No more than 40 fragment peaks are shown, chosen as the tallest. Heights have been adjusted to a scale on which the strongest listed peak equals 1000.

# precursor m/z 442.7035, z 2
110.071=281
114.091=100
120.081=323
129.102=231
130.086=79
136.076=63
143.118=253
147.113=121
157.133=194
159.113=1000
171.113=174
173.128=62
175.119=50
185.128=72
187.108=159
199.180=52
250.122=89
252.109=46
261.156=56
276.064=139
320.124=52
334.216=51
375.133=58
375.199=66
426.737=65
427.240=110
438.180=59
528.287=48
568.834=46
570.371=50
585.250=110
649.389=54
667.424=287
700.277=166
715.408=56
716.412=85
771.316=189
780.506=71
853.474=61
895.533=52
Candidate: IADFGMCK - 65% / LADFGMCK - 30%
I/L variants: identical fragment masses.
Measured neutral mass: 883.392 Da
Fragment matches, assuming the first:
120.08: immonium F
129.10: y1-H2O
130.09: y1-NH3
147.11: y1
157.13: a2
185.13: b2
250.12: y2
320.12: DFG internal
438.18: y4
585.25: y5
700.28: y6
771.32: y7

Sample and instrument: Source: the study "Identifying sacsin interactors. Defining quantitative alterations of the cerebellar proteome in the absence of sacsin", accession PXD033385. Organisms in this study: Homo sapiens and Mus musculus. The sample: strain: C57BL/6; material: cerebellum; genotype: wild type; extract: whole tissue lysate (8 M urea); method: Orbitrap Exploris 480. The sample was digested using trypsin. Ions fragmented via HCD.